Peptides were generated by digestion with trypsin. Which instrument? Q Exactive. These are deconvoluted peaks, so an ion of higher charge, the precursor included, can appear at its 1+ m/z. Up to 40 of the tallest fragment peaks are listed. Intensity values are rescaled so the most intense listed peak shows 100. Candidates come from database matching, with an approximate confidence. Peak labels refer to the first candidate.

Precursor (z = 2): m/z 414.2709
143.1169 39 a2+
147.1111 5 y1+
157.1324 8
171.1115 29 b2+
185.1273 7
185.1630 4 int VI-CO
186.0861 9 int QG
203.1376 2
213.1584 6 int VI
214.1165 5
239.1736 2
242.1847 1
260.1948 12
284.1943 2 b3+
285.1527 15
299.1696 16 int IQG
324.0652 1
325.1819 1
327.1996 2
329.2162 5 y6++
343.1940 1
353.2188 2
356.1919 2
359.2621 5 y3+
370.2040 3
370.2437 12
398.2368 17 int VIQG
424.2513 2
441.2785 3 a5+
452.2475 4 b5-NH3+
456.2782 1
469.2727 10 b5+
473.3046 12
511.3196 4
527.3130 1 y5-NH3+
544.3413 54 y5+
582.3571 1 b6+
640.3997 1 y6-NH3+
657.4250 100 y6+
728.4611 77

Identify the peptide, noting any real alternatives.
AVIQGLVK (prob. 90%)

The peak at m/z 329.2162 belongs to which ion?
Ion: y6++. m/z: 329.2162. Corresponds to the last 6 residues (IQGLVK), charge 2+.